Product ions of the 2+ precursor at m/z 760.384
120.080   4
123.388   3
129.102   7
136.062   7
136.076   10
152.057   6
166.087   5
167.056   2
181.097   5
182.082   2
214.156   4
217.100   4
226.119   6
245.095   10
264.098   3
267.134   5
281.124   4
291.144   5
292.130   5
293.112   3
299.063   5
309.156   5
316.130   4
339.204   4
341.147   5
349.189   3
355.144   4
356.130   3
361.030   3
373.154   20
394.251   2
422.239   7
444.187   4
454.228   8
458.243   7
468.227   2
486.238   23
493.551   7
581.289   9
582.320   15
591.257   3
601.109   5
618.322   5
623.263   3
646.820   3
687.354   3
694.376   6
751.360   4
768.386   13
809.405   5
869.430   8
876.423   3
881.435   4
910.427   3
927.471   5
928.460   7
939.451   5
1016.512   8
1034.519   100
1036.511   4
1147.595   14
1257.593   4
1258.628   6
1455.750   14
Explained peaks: [(166.087, "y1"), (267.134, "y2"), (581.289, "y5"), (694.376, "y6"), (809.405, "y7"), (1034.519, "y9"), (1147.595, "y10"), (245.095, "b2"), (373.154, "b3"), (486.238, "b4"), (939.451, "b8"), (1016.512, "y9-H2O"), (1258.628, "y11-NH3"), (181.097, "b2-CH4SO"), (309.156, "b3-CH4SO"), (355.144, "b3-H2O"), (356.130, "b3-NH3"), (422.239, "b4-CH4SO"), (468.227, "b4-H2O"), (217.100, "a2"), (458.243, "a4"), (226.119, "int(PQ)"), (339.204, "int(PQL)"), (341.147, "int(PQD)"), (454.228, "int(LPQD)"), (582.320, "int(PQDLK)"), (120.080, "imm F")]
Candidates:
1. M[+15.9949]PQLPQDLKGETF | very strong
Modified residues: oxidation on M1; Molecular formula: C67H106N16O22S; Calculated mass: 1518.7388 Da; Bonds covered: 8 of 12; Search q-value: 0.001; Species: Homo sapiens; Order not fixed by the main ion series: M1-P2, P5-Q6, K9-E11

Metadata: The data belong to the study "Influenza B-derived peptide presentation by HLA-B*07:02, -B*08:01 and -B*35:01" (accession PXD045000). The sample originates from Homo sapiens. Cryomilled cell lysis, HLA-I immunoaffinity purification with W6/32, acid elution, RP-HPLC fractionation pooled into 9 pools, iRT peptides spiked; DDA LC-MS/MS on Q Exactive Plus. Sample conditions: strain: C1R.B*35:01; material: B-lymphoblastoid cells; genotype: transfected with HLA-B*35:01; treatment: uninfected; extract: HLA class I peptides immunopurified with W6/32 antibody; fraction: pool 3. The workflow contained no protease digestion step.